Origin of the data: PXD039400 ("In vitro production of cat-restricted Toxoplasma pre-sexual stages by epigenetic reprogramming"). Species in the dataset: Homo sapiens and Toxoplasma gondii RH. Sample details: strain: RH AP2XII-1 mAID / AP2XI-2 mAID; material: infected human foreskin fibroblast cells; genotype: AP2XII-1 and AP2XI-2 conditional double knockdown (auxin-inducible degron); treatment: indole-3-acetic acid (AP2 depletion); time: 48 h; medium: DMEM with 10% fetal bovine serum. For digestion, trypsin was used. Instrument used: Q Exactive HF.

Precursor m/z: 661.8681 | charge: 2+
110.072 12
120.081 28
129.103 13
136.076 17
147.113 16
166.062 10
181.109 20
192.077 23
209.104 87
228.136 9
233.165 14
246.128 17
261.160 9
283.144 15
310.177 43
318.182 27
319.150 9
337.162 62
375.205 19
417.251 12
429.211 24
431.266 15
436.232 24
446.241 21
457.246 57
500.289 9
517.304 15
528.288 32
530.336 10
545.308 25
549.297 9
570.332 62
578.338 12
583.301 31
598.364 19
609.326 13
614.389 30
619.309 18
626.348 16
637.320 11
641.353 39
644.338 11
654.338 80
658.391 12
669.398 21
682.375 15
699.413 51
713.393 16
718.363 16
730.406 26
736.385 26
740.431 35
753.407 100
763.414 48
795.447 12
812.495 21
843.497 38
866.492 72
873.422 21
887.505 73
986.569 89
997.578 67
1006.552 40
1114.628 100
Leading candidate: AHQVFAVLFYK
Confidence in the match: secure, 99%
Next best: none
Monoisotopic mass: 1321.7183 Da; Precursor error: +2.5 ppm; Bonds covered: 10 of 10; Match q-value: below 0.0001; Order not shown by the fragments: none
Fragment assignments: b7 at 753.407, y9 at 1114.628, y8 at 986.569, b2 at 209.104, b6 at 654.338, y7 at 887.505, b8 at 866.492, b3 at 337.162, y4 at 570.332, y3 at 457.246, y2 at 310.177, y6 at 740.431, b5 at 583.301, immonium F at 120.081, VFA internal at 318.182, b7-NH3 at 736.385, b4 at 436.232, QVFA internal at 446.241, y5 at 669.398, a2 at 181.109, QVF internal at 375.205, immonium Y at 136.076, y1 at 147.113, y10²⁺ at 626.348, FAVL internal at 431.266, LF-CO internal at 233.165, y1-H2O at 129.103, VFAV internal at 417.251, immonium H at 110.072, QV internal at 228.136, b3-H2O at 319.150, LF internal at 261.160